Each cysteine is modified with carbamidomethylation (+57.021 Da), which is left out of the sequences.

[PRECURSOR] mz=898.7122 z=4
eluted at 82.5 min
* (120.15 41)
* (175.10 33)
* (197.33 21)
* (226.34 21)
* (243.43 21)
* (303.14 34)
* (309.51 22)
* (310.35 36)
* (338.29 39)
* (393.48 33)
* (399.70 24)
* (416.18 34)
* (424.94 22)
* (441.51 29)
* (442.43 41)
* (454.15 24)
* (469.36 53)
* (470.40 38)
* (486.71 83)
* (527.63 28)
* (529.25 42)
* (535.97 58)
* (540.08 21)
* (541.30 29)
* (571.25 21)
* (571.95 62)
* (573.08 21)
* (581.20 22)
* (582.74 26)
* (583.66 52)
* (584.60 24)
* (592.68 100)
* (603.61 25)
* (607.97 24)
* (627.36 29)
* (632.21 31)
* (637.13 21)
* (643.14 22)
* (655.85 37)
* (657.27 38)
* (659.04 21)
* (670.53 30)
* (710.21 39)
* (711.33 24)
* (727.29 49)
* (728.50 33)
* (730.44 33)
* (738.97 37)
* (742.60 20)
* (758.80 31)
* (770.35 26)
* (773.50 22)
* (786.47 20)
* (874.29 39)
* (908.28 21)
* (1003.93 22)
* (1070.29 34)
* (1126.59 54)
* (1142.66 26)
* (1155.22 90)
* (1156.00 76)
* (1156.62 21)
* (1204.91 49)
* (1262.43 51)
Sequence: Q(+0.98)LSPTEAFPVLVGDMDNSGSLNAQVIHQLSPGLR
Posterior probability: 50%
Competing matches: QLSPTEAFPVLVGDMDNSGSLNAQVIHQLSPGLR via the M+1 peak [35%]
A deamidated peptide is hard to tell from a heavier isotope of the unmodified one.
Protein match: Mitochondrial import receptor subunit TOM40 homolog (Tomm40, Q9QYA2)
Taxon: Mus musculus
Observed mass: 3590.820 Da
Ion assignments (first sequence):
* (120.15 41) "F immonium"
* (175.10 33) "y1"
* (197.33 21) "unknown"
* (226.34 21) "unknown"
* (243.43 21) "unknown"
* (303.14 34) "unknown"
* (309.51 22) "unknown"
* (310.35 36) "unknown"
* (338.29 39) "unknown"
* (393.48 33) "unknown"
* (399.70 24) "unknown"
* (416.18 34) "unknown"
* (424.94 22) "unknown"
* (441.51 29) "unknown"
* (442.43 41) "y4"
* (454.15 24) "y8++"
* (469.36 53) "unknown"
* (470.40 38) "unknown"
* (486.71 83) "unknown"
* (527.63 28) "unknown"
* (529.25 42) "y5"
* (535.97 58) "unknown"
* (540.08 21) "unknown"
* (541.30 29) "unknown"
* (571.25 21) "unknown"
* (571.95 62) "unknown"
* (573.08 21) "unknown"
* (581.20 22) "unknown"
* (582.74 26) "unknown"
* (583.66 52) "unknown"
* (584.60 24) "unknown"
* (592.68 100) "unknown"
* (603.61 25) "unknown"
* (607.97 24) "unknown"
* (627.36 29) "unknown"
* (632.21 31) "unknown"
* (637.13 21) "unknown"
* (643.14 22) "unknown"
* (655.85 37) "unknown"
* (657.27 38) "b6"
* (659.04 21) "unknown"
* (670.53 30) "unknown"
* (710.21 39) "unknown"
* (711.33 24) "unknown"
* (727.29 49) "unknown"
* (728.50 33) "unknown"
* (730.44 33) "unknown"
* (738.97 37) "unknown"
* (742.60 20) "unknown"
* (758.80 31) "unknown"
* (770.35 26) "y7"
* (773.50 22) "y14++"
* (786.47 20) "unknown"
* (874.29 39) "y25+++"
* (908.28 21) "b17++"
* (1003.93 22) "y19++"
* (1070.29 34) "unknown"
* (1126.59 54) "y21++"
* (1142.66 26) "unknown"
* (1155.22 90) "y22++ or y33+++"
* (1156.00 76) "unknown"
* (1156.62 21) "a11"
* (1204.91 49) "y23++"
* (1262.43 51) "unknown"

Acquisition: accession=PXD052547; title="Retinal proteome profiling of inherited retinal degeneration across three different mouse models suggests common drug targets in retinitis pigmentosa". The specimen is from Mus musculus. Proteins were proteolysed with trypsin. Fragment spectra were generated by HCD and measured on Orbitrap Fusion Lumos. Low-resolution MS/MS; allow 0.5 m/z on fragment masses.